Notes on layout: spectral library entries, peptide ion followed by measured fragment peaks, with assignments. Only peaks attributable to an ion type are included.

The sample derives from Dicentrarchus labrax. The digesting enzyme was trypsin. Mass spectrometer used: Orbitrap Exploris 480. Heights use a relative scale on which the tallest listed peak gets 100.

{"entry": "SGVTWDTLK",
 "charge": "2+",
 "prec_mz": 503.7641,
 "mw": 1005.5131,
 "mz_array": [129.10, 130.09, 145.06, 147.11, 159.09, 244.13, 260.20, 361.24, 403.16, 451.24, 476.27, 662.35, 745.38, 763.40, 862.46, 919.49],
 "intensity_array": [43, 12, 19, 23, 7, 15, 17, 17, 12, 6, 20, 41, 7, 100, 10, 8],
 "assignment": ["y1-H2O", "y1-NH3", "b2", "y1", "W immonium", "b3", "y2", "y3", "internal-TWD", "y8-H2O 2+", "y4", "y5", "y6-H2O", "y6", "y7", "y8"]}
Assignment confidence: almost certain